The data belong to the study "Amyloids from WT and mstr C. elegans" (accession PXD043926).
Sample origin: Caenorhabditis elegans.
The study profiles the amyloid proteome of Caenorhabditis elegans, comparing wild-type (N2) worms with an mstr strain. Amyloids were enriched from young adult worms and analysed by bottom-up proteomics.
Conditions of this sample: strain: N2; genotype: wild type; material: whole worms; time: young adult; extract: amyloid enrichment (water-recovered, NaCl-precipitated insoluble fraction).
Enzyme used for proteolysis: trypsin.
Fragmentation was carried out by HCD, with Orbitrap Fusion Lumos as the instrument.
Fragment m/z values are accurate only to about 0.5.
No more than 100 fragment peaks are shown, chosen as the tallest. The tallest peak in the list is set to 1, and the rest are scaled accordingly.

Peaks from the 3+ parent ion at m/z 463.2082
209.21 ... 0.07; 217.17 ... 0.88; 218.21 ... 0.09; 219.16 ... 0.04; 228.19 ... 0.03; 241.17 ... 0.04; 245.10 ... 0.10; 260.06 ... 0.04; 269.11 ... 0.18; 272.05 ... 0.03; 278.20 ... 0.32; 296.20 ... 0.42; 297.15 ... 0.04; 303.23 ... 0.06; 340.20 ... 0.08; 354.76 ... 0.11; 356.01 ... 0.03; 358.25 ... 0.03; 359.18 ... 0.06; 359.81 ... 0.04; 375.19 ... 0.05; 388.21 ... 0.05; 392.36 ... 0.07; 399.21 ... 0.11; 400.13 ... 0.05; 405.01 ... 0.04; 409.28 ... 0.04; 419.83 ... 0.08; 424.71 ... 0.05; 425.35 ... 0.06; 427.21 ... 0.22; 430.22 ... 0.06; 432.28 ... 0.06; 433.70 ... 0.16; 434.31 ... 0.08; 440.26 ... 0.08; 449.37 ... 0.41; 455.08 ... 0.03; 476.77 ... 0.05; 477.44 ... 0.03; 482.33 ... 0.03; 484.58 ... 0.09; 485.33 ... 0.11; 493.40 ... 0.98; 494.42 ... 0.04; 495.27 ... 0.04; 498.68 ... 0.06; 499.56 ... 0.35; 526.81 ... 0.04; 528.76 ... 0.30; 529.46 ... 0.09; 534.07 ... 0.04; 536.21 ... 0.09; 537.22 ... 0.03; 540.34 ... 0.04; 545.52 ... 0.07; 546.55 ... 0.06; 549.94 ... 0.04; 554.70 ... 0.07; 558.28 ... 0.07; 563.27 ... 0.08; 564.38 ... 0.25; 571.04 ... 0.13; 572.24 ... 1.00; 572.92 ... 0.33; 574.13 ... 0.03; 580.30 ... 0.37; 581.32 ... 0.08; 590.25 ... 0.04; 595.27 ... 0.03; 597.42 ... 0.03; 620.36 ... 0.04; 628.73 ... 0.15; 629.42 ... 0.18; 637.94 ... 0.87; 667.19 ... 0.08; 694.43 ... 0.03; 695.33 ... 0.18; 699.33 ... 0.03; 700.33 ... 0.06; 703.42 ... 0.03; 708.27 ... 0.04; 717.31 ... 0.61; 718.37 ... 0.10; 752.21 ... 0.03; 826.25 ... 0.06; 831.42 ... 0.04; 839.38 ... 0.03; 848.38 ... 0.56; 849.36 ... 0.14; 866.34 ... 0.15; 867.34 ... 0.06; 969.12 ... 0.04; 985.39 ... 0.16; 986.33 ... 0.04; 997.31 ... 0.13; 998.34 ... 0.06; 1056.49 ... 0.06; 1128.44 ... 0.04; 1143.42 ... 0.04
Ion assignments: 278.20: y2 +MK, 449.37: y4 +GN, 580.30: y5 +M, 717.31: y6 +H, 359.18: y6 2+, 848.38: y7 +M, 424.71: y7 2+, 985.39: y8 +H, 493.40: y8 2+, 1056.49: y9 +A, 528.76: y9 2+, 1143.42: y10 +S, 572.24: y10 2+, 637.94: y11 2+ +M, 245.10: b2 +LM, 540.34: b5 +SAH, 217.17: a2, 563.27: y5-NH3 or y10-H2O 2+, 581.32: y5 13C, 718.37: y6 13C, 849.36: y7 13C, 986.33: y8 13C
Best candidate: LMSAHMHMGNMK
Assignment confidence: 0.99
PTMs: none
Molecular formula: C56H94N18O15S4
Calculated mass: 1386.6029 Da
Error: -0.1 ppm
Explained intensity: 53%
Cleavages seen: 9 of 11
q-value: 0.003
Neutral mass: 1386.603 Da